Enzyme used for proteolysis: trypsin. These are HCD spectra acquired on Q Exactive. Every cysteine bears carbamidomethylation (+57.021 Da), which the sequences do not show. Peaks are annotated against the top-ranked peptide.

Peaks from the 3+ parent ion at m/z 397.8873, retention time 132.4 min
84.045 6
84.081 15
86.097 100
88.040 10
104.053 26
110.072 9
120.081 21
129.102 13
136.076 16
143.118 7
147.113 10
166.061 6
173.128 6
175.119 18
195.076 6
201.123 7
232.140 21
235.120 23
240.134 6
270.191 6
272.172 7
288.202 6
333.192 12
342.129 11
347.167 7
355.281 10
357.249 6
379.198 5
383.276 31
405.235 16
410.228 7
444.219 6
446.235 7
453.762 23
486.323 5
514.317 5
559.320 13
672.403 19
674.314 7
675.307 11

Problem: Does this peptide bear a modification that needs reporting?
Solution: Nope.

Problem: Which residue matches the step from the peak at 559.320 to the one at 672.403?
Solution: Spacing 113.083 -> leucine or isoleucine (L/I), residue mass 113.084.

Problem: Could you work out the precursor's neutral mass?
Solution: First m/z − 1.00728, then × 3: 1190.640 Da.

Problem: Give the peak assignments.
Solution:
immonium L/I 86.097
a(1) 88.040
immonium H 110.072
y(1) 175.119
y(2) 232.140
int(PH) 235.120
y(3) 347.167
y(7)^2 405.235
y(4) 446.235
y(8)^2 453.762
y(5) 559.320
y(6) 672.403

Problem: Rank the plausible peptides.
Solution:
* DGLPHLIVDGR | secure

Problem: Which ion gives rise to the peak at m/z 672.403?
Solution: The ion y(6) gives the peak at m/z 672.403; it corresponds to the last 6 residues (LIVDGR), charge 1+.